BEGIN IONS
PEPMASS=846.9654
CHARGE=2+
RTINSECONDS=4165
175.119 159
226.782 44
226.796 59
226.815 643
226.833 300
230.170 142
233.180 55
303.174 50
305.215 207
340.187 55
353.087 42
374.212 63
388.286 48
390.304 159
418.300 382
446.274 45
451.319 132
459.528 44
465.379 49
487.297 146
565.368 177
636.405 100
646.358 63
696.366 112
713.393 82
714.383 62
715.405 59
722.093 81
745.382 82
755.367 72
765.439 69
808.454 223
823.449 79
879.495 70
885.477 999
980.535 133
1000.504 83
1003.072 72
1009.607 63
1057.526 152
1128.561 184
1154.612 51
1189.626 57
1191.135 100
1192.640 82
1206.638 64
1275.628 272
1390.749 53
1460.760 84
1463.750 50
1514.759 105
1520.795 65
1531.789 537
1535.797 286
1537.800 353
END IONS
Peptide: [+304.2071]-LFAGN[+0.9840]ATPELAQR
Posterior probability: 99%
Chemical formula: C69[13C]7H122N18[15N]2O23
Theoretical neutral mass: 1691.9167 Da
Bond coverage: 11 of 12
Observed mass: 1691.916 Da
Labelled peaks:
- 175.119: y1
- 303.174: y2
- 305.215: tag ion
- 340.187: int(PEL)
- 374.212: y3
- 390.304: a1
- 418.300: b1
- 487.297: y4
- 565.368: b2
- 636.405: b3
- 696.366: y6-17
- 713.393: y6
- 808.454: b5
- 879.495: b6
- 885.477: y8
- 980.535: b7
- 1000.504: y9
- 1057.526: y10
- 1128.561: y11
- 1206.638: b9
- 1275.628: y12
- 1390.749: b11

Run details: Proteins were subjected to digestion with trypsin. Mass spectrometer: Orbitrap Fusion Lumos.